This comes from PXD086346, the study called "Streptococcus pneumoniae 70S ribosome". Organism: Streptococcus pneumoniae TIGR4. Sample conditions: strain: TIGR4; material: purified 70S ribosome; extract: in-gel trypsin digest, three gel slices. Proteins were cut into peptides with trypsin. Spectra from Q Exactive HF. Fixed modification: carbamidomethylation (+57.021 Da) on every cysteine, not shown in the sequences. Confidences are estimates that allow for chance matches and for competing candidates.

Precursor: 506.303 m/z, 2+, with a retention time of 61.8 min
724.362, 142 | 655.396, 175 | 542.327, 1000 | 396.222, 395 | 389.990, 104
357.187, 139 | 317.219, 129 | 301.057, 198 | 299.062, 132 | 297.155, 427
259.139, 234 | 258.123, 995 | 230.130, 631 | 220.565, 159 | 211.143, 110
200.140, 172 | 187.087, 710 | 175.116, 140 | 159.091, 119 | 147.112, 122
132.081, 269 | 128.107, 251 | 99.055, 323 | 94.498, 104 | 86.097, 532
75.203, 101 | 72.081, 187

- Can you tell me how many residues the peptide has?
  Residues: 9.

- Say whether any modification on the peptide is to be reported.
  None.

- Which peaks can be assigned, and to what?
  147.112 y(1) +K
317.219 y(3) +AV
542.327 y(5) +PQ
258.123 b(2) +AW
357.187 b(3) +V
230.130 a(2)
211.143 IP internal
297.155 PQA internal
396.222 PQAV internal
72.081 Imm-V
86.097 Imm-L/I
159.091 Imm-W

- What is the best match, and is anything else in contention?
  AWVIPQAVK (98%)

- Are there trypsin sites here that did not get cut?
  No site was missed.

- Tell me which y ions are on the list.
  y1, y3 and y5.